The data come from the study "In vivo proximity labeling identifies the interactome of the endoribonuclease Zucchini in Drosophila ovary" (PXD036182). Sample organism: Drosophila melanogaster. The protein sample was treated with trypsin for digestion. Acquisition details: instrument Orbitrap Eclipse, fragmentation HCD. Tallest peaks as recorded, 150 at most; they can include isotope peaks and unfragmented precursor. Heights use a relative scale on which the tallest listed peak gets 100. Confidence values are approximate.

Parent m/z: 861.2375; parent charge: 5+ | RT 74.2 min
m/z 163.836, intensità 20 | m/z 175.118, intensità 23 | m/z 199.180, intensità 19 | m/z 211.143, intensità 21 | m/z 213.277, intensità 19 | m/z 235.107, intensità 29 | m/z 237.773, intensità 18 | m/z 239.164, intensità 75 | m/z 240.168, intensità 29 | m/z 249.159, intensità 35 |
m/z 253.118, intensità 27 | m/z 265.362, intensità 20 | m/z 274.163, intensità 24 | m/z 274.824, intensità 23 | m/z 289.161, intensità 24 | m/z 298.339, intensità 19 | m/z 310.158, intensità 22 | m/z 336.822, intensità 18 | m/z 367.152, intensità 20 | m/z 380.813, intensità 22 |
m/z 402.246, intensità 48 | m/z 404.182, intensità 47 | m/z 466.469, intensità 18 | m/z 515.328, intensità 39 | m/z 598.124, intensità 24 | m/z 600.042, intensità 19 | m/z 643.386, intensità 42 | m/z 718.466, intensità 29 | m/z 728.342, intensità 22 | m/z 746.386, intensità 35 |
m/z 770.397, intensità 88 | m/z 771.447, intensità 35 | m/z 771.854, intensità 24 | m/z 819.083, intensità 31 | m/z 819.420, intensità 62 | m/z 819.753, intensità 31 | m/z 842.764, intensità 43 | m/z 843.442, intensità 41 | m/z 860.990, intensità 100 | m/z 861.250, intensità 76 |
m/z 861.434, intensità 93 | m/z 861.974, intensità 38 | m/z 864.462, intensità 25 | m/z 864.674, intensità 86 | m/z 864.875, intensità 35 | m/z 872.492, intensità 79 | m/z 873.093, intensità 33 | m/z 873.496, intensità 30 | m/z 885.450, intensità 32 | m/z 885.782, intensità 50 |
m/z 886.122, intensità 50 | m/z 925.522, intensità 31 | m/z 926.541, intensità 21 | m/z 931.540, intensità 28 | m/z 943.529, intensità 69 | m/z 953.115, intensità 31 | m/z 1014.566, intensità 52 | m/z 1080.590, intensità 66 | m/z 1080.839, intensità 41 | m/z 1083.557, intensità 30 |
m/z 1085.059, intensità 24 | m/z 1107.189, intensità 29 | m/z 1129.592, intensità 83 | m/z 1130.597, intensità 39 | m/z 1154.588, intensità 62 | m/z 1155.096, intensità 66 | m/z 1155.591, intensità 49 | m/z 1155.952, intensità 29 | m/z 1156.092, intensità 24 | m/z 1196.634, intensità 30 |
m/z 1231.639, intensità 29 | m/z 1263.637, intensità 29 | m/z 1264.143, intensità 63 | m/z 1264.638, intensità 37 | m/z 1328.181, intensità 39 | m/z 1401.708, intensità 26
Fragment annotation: 175.12 y1 +R, 289.16 y2 +N, 402.25 y3 +L, 515.33 y4 +L, 643.39 y5 +Q, 771.45 y6 +Q, 872.49 y7 +T, 943.53 y8 +A, 1014.57 y9 +A, 1129.59 y10 +D, 1083.56 b19^2+, 746.39 b20^3+ +A, 1154.59 b21^2+ +A, 819.08 b22^3+ +F, 1263.64 b23^2+ +A, 842.76 b23^3+, 885.45 b24^3+ +Q, 925.52 y8-18, 1401.71 b13-18, 819.42 b22^3+ M+1, 819.75 b22^3+ M+2, 873.50 y7 M+1, 885.78 b24^3+ M+1, 886.12 b24^3+ M+2, 1130.60 y10 M+1, 1155.10 b21^2+ M+1, 1155.59 b21^2+ M+2, 1156.09 b21^2+ M+3, 1264.14 b23^2+ M+1, 1264.64 b23^2+ M+2
Putative peptide: AM[Oxidation]KQVAGSM[Oxidation]KLELAQYREVAAFAQFGSDLDAATQQLLNR (high)
PTMs: oxidation on M2 and oxidation on M9
Calculated mass: 4301.1573 Da
Precursor error: -1.4 ppm
Matched intensity: 45%
Bond coverage: 16 of 38
Protein: ATP synthase subunit alpha, mitochondrial (blw, P35381)
Location: 424-462
Taxon: Drosophila melanogaster
Neutral mass: 4301.151 Da
Residues the ladder does not order: A1-V19, F25-L29